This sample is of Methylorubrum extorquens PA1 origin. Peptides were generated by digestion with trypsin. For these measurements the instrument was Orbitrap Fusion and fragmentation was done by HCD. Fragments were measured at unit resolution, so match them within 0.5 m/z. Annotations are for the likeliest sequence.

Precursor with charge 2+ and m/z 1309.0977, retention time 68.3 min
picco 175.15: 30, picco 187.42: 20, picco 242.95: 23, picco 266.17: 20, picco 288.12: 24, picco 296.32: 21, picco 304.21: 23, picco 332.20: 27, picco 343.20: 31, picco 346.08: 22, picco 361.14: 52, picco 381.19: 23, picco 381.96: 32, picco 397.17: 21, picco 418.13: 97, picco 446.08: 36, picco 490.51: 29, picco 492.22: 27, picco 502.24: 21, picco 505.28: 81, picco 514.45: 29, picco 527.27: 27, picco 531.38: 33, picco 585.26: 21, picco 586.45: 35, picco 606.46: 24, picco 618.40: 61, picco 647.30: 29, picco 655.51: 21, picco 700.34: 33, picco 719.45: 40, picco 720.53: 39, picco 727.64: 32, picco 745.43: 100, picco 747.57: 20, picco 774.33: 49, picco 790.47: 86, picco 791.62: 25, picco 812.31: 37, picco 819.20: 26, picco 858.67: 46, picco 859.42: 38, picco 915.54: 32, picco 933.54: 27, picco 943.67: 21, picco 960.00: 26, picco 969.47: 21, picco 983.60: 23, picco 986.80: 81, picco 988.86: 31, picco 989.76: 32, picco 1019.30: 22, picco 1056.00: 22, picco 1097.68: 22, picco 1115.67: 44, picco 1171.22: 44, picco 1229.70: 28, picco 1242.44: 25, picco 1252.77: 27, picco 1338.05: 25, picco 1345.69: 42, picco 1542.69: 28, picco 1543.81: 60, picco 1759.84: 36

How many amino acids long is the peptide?
25 amino acid residues.

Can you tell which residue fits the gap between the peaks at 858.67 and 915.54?
The residue matching the gap of 56.87 is glycine (G), residue mass 57.02.

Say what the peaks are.
175.15,y(1) +R
304.21,y(2) +E
361.14,y(3) +G
418.13,y(4) +G
505.28,y(5) +S
618.40,y(6) +L
719.45,y(7) +T
790.47,y(8) +A
1542.69,y(15)
1759.84,y(17) +GC(+57.02)
343.20,b(3) +VDQ
745.43,b(7)
858.67,b(8) +L
915.54,b(9) +G
1097.68,y(11)-NH3
397.17,b(4)-NH3
527.27,b(5)-H2O
791.62,y(8) iso1

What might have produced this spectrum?
VDQAMEALGC(+57.02)PSDEQPVATLSGGER
Probability correct: 99%

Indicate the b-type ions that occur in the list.
b3, b7, b8 and b9.

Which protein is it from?
Energy-dependent translational throttle protein EttA (ettA, A0A1S1P0Y7), residues 139 to 163.